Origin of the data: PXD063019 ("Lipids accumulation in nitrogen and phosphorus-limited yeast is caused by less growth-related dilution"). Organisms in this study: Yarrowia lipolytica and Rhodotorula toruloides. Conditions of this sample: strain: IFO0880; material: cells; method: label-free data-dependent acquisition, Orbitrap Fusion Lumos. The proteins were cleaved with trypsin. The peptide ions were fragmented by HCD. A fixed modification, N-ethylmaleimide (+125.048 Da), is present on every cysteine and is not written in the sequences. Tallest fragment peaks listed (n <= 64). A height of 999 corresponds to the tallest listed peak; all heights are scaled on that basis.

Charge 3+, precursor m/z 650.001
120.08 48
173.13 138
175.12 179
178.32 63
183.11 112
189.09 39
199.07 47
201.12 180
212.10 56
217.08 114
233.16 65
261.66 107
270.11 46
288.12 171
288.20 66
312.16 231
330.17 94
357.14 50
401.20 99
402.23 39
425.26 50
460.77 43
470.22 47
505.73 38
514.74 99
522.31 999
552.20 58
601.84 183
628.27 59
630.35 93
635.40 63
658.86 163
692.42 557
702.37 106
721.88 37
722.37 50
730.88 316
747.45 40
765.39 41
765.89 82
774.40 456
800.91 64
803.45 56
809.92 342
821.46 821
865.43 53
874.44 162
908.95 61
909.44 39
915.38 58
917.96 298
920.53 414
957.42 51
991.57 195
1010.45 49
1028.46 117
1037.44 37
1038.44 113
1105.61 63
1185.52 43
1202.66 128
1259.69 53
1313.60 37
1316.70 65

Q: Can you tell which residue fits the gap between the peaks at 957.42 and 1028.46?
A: Here the gap is 71.04, a match for alanine (A) with its residue mass of 71.04.

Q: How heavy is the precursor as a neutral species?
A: 1946.981 Da [(m/z − 1.00728) × 3].

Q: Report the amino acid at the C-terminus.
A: R, arginine.

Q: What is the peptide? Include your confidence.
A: ISEASGSGGPNAVEGLPHLR (confidence 0.99)

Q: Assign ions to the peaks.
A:
mz,ion
173.13,a2
175.12,y1
183.11,b2-H2O
189.09,internal SE-CO
199.07,internal SE-H2O
201.12,b2
212.10,internal PN
217.08,internal SE
261.66,y4++
270.11,internal SEA-H2O
288.12,internal SEA
288.20,y2
312.16,b3-H2O
330.17,b3
401.20,b4
402.23,y7-H2O++
425.26,y3
460.77,y8++
522.31,y4
601.84,y11++
630.35,y12++
635.40,y5
658.86,y13++
692.42,y6
702.37,y14++
721.88,y15-H2O++
722.37,y15-NH3++
730.88,y15++
765.39,y16-H2O++
765.89,y16-NH3++
774.40,y16++
800.91,y17-H2O++
803.45,y7-H2O
809.92,y17++
821.46,y7
865.43,y18-H2O++
874.44,y18++
908.95,y19-H2O++
909.44,y19-NH3++
917.96,y19++
920.53,y8
957.42,b11
991.57,y9
1010.45,b12-H2O
1028.46,b12
1105.61,y10
1202.66,y11
1259.69,y12
1313.60,b15
1316.70,y13

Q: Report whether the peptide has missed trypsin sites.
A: No site was missed.

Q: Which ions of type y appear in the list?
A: y1, y2, y3, y4, y5, y6, y7, y8, y9, y10, y11, y12, y13, y14, y15, y16, y17, y18 and y19.

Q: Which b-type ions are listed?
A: b2, b3, b4, b11, b12 and b15.

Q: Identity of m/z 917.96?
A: Identity of m/z 917.96: y19++ - the last 19 residues (SEASGSGGPNAVEGLPHLR), charge 2+.